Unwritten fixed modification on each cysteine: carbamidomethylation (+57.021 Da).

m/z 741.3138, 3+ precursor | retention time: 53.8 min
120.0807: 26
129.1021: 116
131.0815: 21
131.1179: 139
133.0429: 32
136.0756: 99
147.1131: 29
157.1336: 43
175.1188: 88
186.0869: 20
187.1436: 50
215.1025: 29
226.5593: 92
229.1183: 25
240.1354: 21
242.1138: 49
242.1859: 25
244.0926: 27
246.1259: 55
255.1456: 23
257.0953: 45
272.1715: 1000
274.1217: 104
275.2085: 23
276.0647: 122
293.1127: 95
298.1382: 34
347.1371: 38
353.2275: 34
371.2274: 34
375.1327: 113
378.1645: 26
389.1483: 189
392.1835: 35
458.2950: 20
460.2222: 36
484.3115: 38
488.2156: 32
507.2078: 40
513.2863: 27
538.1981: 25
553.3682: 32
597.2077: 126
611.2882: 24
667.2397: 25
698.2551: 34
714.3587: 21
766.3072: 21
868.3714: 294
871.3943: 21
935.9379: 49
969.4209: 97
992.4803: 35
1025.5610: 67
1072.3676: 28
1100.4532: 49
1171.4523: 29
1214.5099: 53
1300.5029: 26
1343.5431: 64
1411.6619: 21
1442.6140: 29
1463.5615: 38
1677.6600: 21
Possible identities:
1. ICDVYEVENMTPCSHDPR (99%)
PTMs: only the fixed ones; Molecular formula: C91H140N26O33S3; Theoretical neutral mass: 2220.9238 Da; Matched intensity: 69%; Species: Fervidobacterium pennivorans; Precursor neutral mass: 2220.920 Da; Cleavage: one end was not made by the enzyme; Order not fixed by the main ion series: I1-C2, Y5-E6, P12-C13, S14-D16
Matched peaks:
- 133.0429: C(cam) immonium
- 136.0756: Y immonium
- 175.1188: y1
- 215.1025: DV internal
- 229.1183: EV internal
- 244.0926: EN internal
- 246.1259: a2
- 255.1456: y2-17
- 272.1715: y2
- 274.1217: b2
- 276.0647: CD internal
- 293.1127: YE internal
- 347.1371: NMT internal
- 375.1327: CDV internal
- 378.1645: DVY internal
- 389.1483: b3
- 392.1835: VYE internal
- 460.2222: a4
- 488.2156: b4
- 507.2078: DVYE internal
- 538.1981: CDVY internal
- 597.2077: PCSHD internal
- 611.2882: y5
- 868.3714: y7
- 969.4209: y8
- 1100.4532: y9
- 1214.5099: y10
- 1343.5431: y11
- 1442.6140: y12

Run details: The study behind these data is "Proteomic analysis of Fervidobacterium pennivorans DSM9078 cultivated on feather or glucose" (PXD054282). The sample was obtained from Fervidobacterium pennivorans DSM 9078. Recorded for this sample: strain: DSM 9078; genome: CP003260. The digestion used trypsin. Data acquired on Orbitrap Exploris 480.